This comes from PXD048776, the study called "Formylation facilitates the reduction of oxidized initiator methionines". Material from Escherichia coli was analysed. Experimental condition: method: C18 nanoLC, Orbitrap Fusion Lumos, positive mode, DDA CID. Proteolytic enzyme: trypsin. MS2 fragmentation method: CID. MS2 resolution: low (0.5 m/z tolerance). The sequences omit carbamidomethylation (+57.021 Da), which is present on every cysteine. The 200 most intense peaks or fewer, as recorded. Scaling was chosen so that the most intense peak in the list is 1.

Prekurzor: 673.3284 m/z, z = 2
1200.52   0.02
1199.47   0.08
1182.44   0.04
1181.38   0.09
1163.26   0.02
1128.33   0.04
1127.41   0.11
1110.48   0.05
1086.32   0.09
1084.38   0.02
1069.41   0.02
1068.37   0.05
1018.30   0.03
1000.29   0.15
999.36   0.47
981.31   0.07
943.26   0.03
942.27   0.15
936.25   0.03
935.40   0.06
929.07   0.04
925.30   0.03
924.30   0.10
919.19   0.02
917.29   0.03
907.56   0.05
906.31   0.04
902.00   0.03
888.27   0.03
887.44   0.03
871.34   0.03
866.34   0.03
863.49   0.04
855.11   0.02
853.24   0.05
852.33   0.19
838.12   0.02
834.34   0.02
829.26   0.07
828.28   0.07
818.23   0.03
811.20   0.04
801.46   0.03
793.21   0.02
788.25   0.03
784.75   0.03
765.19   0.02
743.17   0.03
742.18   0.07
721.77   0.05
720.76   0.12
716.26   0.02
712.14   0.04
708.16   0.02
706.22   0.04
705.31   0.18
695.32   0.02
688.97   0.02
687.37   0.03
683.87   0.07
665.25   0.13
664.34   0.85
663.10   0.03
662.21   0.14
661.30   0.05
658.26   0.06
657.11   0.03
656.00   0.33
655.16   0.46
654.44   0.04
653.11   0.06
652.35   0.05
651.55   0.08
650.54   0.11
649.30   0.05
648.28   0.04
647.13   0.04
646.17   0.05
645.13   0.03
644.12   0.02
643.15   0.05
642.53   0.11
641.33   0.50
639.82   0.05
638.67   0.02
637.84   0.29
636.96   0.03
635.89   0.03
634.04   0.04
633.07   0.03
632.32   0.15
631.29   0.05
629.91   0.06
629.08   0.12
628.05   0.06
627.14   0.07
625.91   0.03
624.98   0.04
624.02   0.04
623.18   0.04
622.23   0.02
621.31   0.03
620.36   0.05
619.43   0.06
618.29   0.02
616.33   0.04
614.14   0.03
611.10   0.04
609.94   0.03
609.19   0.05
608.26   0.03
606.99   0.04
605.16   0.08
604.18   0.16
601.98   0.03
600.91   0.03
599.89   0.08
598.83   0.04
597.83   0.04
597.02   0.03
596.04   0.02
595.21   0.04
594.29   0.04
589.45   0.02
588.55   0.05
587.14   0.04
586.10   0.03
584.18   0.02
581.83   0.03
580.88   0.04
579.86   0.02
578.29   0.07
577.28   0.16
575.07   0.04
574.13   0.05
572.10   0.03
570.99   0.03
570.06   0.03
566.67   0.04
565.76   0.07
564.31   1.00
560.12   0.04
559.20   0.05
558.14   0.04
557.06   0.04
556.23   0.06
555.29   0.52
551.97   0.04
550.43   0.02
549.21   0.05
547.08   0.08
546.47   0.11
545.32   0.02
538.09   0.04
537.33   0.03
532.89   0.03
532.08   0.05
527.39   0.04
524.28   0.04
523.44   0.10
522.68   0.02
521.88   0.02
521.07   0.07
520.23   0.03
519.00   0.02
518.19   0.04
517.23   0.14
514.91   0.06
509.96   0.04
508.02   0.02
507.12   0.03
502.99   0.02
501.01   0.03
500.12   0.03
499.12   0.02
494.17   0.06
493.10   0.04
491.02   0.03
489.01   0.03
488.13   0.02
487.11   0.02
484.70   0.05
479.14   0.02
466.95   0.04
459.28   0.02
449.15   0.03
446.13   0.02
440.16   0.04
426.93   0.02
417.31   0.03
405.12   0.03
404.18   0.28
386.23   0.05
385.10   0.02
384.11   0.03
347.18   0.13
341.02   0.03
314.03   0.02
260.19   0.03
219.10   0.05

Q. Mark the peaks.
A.
y(2): 260.19
y(3): 347.18
y(4): 404.18
y(5): 517.23
y(6): 604.18
y(7): 705.31
y(8): 852.33
y(9): 999.36
y(10): 1127.41
y(10)^2+: 564.31
y(11)^2+: 637.84
b(2): 219.10
b(4): 494.17
b(5): 641.33
b(6): 742.18
b(7): 829.26
b(8): 942.27
b(10): 1086.32
b(11): 1199.47
y(10)-18^2+: 555.29
b(5)-18: 623.18
b(7)-18: 811.20
b(8)-18: 924.30
b(10)-18: 1068.37
b(11)-18: 1181.38
parent-18^2+: 664.34
y(4) isotope: 405.12
y(5) isotope: 518.19
y(6) isotope: 605.16
b(5) isotope: 642.53
y(7) isotope: 706.22
b(6) isotope: 743.17
y(8) isotope: 853.24
b(8) isotope: 943.26
y(9) isotope: 1000.29
y(10) isotope: 1128.33
b(11) isotope: 1200.52

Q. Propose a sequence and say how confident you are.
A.
1) AFQM(ox)M(ox)TSLGSLK	firm